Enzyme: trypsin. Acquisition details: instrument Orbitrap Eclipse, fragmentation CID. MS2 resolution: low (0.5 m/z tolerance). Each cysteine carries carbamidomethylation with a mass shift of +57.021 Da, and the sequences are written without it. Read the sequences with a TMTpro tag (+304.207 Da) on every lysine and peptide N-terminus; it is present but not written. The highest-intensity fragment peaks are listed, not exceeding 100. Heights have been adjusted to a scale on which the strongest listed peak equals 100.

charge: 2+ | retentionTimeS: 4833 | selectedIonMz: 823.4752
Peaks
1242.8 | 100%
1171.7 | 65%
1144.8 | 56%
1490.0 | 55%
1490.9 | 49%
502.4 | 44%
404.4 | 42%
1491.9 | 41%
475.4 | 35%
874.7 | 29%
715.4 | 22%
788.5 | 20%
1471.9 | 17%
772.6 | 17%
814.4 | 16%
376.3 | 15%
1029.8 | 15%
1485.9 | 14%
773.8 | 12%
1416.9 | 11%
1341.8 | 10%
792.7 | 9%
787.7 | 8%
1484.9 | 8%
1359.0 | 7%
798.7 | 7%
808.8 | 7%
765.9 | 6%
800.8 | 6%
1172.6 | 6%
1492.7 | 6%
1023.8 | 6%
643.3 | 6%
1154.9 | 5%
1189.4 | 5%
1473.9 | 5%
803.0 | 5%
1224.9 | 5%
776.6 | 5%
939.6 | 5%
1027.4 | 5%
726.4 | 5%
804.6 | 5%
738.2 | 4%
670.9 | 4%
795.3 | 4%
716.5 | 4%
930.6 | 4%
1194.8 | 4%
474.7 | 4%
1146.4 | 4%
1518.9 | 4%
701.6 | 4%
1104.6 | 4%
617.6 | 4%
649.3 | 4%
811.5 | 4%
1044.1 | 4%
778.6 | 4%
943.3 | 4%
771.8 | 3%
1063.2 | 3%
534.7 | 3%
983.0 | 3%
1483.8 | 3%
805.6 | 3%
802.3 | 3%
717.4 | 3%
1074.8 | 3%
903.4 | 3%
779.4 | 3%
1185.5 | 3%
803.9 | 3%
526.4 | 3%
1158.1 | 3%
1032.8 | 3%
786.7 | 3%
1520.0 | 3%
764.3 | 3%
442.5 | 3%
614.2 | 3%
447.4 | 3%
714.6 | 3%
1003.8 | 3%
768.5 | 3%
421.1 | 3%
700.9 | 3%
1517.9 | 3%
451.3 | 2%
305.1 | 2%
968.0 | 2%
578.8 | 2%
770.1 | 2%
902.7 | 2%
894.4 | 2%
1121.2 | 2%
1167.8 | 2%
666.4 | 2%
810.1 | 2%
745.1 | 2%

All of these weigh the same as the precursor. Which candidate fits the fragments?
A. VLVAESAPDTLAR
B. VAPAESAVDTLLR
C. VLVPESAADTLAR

VAPAESAVDTLLR, listed as B.

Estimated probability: 0.99
Assignments:
a1 376.3
b1 404.4
a2 447.4
b2 475.4
y4 502.4
y5 617.6
b5 772.6
y7 787.7
prec-18^2 814.4
y8 874.7
b7 930.6
b8 1029.8
b9 1144.8
y11 1171.7
y11 13C 1172.6
y12-18 1224.9
y12 1242.8
b12 1471.9